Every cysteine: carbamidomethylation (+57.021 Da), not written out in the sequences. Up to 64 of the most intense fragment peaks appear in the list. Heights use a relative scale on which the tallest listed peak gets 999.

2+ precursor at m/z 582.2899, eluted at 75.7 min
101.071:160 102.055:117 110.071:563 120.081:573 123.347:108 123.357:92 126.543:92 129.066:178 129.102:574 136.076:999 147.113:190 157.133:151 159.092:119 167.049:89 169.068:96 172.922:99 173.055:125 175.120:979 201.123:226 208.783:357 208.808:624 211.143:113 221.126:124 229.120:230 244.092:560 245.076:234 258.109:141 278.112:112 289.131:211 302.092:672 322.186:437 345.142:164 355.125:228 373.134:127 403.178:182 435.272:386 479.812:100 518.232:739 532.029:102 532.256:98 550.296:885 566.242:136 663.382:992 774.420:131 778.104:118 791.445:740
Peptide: AGDEQLN[Deamidated]LFR - firm, 99%
Chemical formula: C50H78N14O18 | Theoretical neutral mass: 1162.5619 Da | Intensity explained: 53% | Backbone bonds with an ion: 8 of 9 | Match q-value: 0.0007 | Order not fixed by the main ion series: A1-G2
What each peak is: 101.071 a2; 102.055 imm E; 120.081 imm F; 129.066 b2; 173.055 GD internal; 175.120 y1; 201.123 LN[Deamidated]-CO internal; 229.120 LN[Deamidated] internal; 244.092 b3; 245.076 DE internal; 258.109 EQ internal; 322.186 y2; 345.142 a4; 355.125 b4-H2O; 373.134 b4; 435.272 y3; 550.296 y4; 663.382 y5; 774.420 y6-NH3; 791.445 y6

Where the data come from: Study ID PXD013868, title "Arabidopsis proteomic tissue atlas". The sample was prepared from Arabidopsis thaliana. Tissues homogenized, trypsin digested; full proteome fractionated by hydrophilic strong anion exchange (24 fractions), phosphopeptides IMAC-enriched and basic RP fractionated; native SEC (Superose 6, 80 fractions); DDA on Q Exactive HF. The protease here was trypsin. Setup: Q Exactive HF, HCD.